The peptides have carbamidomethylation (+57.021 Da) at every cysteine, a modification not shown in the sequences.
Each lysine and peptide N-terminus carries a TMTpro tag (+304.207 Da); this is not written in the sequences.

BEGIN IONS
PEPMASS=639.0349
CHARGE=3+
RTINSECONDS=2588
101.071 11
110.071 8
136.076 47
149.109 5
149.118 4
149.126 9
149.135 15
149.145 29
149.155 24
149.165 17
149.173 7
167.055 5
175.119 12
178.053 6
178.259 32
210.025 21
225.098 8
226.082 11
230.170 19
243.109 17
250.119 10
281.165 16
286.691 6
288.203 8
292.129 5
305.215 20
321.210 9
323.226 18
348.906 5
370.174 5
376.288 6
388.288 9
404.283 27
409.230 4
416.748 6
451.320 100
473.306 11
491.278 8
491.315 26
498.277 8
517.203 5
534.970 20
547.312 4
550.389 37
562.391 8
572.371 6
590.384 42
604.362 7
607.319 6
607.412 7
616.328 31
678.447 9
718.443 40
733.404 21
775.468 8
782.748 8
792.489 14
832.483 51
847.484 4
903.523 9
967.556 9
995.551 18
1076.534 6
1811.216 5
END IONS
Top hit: VSVQNYQNQVK
ID confidence: near certain
Not ruled out: none
Modifications: only the fixed ones | Calculated mass: 1914.0820 Da | Error: +0.5 ppm | Cleavages seen: 10 of 10 | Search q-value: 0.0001 | From protein: N-fatty-acyl-amino acid synthase/hydrolase PM20D1 (Pm20d1, Q8C165) | Residues: 471-481 | Precursor neutral mass: 1914.083 Da
Annotated peaks: 101.071 = imm. Q; 136.076 = imm. Y; 243.109 = int. QN; 292.129 = int. YQ; 305.215 = whole tag; 376.288 = a1; 404.283 = b1; 451.320 = y1; 473.306 = b2-H2O; 491.315 = b2; 550.389 = y2; 562.391 = a3; 572.371 = b3-H2O; 590.384 = b3; 678.447 = y3; 718.443 = b4; 775.468 = y4-NH3; 792.489 = y4; 832.483 = b5; 903.523 = y5-NH3; 967.556 = a6; 995.551 = b6

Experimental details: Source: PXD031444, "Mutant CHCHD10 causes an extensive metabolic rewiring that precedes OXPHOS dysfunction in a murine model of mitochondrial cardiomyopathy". Taxon: Mus musculus. Recorded for this sample: material: heart. The protease used was trypsin. Note that the data were acquired on Orbitrap Fusion Lumos with HCD fragmentation.